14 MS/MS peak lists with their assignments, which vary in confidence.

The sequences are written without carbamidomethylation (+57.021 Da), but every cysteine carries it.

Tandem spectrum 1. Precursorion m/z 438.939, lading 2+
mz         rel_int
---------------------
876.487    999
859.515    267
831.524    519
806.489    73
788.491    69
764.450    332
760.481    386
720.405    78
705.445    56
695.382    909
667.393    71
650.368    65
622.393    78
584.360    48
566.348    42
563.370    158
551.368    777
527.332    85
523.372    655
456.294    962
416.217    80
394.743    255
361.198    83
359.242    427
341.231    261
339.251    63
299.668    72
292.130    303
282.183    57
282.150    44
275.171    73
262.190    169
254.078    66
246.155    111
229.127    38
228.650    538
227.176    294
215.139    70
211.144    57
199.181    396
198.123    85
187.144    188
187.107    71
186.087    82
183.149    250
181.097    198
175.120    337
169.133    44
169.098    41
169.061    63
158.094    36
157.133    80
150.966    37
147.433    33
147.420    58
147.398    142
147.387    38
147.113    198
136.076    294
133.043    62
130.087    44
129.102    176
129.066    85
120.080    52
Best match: unidentified
Precursor neutral mass: 875.863 Da

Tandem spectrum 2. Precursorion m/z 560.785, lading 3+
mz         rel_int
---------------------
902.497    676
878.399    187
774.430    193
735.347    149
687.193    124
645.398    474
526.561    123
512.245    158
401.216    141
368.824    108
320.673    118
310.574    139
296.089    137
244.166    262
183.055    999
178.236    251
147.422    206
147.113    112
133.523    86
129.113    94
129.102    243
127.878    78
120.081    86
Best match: no peptide assigned
Precursor neutral mass: 1679.333 Da

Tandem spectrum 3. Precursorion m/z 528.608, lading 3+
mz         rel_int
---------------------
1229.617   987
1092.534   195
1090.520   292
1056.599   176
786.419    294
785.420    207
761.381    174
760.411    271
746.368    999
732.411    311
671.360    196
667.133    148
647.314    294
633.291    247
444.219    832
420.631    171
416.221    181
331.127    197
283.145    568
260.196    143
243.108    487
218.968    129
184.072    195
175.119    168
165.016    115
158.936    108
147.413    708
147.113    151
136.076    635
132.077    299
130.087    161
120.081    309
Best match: unassigned
Precursor neutral mass: 1582.802 Da

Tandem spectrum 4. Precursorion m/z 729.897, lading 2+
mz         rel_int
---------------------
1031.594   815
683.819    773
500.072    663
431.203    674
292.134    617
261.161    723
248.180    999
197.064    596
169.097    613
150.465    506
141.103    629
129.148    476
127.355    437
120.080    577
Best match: APMQILTDLLSEK - toss-up
Precursor neutral mass: 1457.779 Da
Peak assignments: 1031.59 y9, 169.10 b2, 141.10 a2

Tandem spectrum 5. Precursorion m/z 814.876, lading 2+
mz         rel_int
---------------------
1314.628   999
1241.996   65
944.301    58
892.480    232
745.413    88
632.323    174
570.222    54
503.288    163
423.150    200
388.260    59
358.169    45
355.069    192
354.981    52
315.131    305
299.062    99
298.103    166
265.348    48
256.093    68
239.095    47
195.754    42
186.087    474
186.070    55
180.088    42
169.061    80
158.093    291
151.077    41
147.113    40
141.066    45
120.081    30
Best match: YNGTVM[Oxidation]DSIEDQIK - very likely
Species: Trichoplusia ni; Precursor neutral mass: 1627.737 Da
Peak assignments: 147.11 y1, 388.26 y3, 503.29 y4, 632.32 y5, 745.41 y6

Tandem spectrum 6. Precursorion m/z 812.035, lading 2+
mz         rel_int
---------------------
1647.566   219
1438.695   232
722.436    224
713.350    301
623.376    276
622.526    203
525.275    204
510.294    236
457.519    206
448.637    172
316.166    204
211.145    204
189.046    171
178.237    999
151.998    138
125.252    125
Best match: no peptide assigned
Precursor neutral mass: 1622.055 Da

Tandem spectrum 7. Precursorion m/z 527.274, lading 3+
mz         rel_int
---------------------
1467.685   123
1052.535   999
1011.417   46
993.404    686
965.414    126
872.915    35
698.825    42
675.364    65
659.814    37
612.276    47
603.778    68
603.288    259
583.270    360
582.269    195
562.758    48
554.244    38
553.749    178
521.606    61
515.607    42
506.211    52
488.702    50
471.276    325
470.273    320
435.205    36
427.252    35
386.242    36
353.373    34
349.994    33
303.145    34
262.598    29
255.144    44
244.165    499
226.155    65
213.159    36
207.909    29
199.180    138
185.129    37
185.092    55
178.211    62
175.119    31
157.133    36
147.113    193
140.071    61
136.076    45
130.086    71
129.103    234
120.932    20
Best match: ETENERDHIVLPK - very likely
Precursor neutral mass: 1578.800 Da
Peak assignments: 147.11 y1, 244.17 y2, 675.36 y11 2+, 1011.42 b8, 506.21 b8 2+, 562.76 b9 2+, 612.28 b10 2+, 129.10 y1-H2O, 130.09 y1-NH3, 226.16 y2-H2O, 993.40 b8-H2O, 553.75 b9-H2O 2+, 554.24 b9-NH3 2+, 603.29 b10-H2O 2+, 603.78 b10-NH3 2+, 659.81 b11-H2O 2+, 521.61 precursor-NH3 3+

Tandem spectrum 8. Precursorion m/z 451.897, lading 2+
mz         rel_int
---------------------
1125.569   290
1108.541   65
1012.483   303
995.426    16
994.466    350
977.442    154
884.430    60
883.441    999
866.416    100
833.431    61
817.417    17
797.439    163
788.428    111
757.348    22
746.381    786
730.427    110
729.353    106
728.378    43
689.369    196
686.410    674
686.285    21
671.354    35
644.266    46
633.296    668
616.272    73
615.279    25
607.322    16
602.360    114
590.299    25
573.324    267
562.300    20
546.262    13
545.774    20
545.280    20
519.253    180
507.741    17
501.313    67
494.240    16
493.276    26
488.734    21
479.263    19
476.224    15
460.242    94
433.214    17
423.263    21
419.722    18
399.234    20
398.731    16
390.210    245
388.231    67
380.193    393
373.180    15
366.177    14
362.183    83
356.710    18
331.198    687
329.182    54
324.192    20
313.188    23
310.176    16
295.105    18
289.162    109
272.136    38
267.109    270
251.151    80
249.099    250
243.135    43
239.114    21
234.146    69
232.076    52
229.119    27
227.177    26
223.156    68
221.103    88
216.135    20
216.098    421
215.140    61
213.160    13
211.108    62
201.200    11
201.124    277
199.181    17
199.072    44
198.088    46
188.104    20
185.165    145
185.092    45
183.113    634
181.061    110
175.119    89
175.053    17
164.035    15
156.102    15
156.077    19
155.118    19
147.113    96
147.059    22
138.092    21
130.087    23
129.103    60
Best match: unidentified
Precursor neutral mass: 901.779 Da

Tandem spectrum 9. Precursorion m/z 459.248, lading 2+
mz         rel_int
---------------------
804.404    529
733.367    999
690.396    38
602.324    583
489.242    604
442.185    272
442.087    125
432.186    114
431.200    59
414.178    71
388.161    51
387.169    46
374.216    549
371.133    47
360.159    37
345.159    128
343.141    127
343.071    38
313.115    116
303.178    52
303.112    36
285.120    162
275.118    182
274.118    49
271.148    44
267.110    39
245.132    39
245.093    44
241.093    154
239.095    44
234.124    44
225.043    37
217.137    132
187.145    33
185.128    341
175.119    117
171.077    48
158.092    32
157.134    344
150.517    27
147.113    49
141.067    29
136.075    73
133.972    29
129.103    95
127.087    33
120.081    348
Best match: LAMLDAGAR - near certain
Precursor neutral mass: 916.481 Da
Peak assignments: 175.12 y1, 303.18 y3, 374.22 y4, 489.24 y5, 602.32 y6, 733.37 y7, 804.40 y8, 185.13 b2, 158.09 y1-NH3, 157.13 a2, 217.14 int ML-CO, 245.13 int ML, 360.16 int MLD

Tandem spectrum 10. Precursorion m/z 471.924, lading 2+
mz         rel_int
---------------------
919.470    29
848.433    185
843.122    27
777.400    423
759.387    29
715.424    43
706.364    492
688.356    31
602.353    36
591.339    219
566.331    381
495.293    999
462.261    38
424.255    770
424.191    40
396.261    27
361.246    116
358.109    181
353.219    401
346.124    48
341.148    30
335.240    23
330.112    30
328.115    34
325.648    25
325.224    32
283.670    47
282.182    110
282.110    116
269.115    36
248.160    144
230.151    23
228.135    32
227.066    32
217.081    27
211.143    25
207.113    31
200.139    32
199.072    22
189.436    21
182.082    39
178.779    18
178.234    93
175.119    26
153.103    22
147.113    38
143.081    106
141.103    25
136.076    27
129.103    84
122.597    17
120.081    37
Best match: no reliable match
Precursor neutral mass: 941.833 Da

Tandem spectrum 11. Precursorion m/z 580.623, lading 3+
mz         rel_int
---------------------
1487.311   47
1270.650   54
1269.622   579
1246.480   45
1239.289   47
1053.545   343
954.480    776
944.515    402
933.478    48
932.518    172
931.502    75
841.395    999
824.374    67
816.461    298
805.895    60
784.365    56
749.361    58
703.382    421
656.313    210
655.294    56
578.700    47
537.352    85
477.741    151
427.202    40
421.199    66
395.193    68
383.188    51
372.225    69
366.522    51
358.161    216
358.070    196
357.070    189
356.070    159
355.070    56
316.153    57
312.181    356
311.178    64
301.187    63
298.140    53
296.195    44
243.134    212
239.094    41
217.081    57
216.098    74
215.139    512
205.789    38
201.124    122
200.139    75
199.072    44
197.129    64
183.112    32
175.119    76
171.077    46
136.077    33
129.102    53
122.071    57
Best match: no peptide assigned
Precursor neutral mass: 1738.847 Da

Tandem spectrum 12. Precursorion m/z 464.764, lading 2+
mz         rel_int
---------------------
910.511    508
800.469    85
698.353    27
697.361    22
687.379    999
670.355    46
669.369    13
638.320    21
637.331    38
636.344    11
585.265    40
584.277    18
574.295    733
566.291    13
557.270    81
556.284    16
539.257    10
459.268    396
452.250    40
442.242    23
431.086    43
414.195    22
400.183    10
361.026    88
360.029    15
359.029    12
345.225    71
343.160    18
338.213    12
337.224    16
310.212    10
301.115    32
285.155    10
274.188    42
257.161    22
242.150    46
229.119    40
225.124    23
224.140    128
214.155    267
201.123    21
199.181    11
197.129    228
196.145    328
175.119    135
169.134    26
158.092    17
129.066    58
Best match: QIIDNAVR - near certain
Precursor neutral mass: 927.513 Da
Peak assignments: 175.12 y1, 274.19 y2, 345.23 y3, 459.27 y4, 574.30 y5, 687.38 y6, 800.47 y7, 242.15 b2, 158.09 y1-NH3, 257.16 y2-NH3, 442.24 y4-NH3, 556.28 y5-H2O, 557.27 y5-NH3, 669.37 y6-H2O, 670.36 y6-NH3, 224.14 b2-H2O, 225.12 b2-NH3, 337.22 b3-H2O, 452.25 b4-H2O, 566.29 b5-H2O, 637.33 b6-H2O, 638.32 b6-NH3, 214.16 a2, 201.12 int ID-CO, 229.12 int ID, 285.16 int NAV, 301.12 int DNA, 343.16 int IDN, 400.18 int DNAV

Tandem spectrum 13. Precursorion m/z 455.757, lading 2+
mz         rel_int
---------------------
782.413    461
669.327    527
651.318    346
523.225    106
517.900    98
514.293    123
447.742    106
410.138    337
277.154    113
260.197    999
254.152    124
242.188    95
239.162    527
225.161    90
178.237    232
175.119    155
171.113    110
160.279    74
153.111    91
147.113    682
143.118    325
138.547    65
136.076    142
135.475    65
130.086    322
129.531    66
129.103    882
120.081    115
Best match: KLYMDIK - likely
Precursor neutral mass: 909.499 Da
Peak assignments: 147.11 y1, 260.20 y2, 669.33 y5, 782.41 y6, 242.19 b2, 651.32 b5, 129.10 y1-H2O, 130.09 y1-NH3, 225.16 b2-NH3, 277.15 int LY, 410.14 int YMD, 523.23 int LYMD, 136.08 immonium Y

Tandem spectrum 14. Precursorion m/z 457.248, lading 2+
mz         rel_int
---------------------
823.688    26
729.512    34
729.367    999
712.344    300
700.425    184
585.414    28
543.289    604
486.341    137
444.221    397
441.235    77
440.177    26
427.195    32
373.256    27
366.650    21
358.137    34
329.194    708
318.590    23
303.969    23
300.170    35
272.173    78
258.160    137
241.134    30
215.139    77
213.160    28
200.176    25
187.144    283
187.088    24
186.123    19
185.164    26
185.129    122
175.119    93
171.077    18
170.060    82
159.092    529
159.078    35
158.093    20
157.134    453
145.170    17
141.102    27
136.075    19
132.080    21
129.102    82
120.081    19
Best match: ALWVDGPR - near certain
Species: Trichoplusia ni; Precursor neutral mass: 912.481 Da
Peak assignments: 175.12 y1, 272.17 y2, 329.19 y3, 444.22 y4, 543.29 y5, 729.37 y6, 185.13 b2, 158.09 y1-NH3, 427.20 y4-NH3, 712.34 y6-NH3, 157.13 a2, 300.17 int LW, 159.09 immonium W

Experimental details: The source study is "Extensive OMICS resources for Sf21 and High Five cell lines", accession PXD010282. Species in the dataset: Spodoptera frugiperda and Trichoplusia ni. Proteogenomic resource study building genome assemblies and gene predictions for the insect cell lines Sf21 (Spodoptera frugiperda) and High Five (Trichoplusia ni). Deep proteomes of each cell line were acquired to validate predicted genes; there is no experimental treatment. Enzymatic digestion was performed using trypsin. These are deconvoluted peaks, so an ion of higher charge, the precursor included, can appear at its 1+ m/z.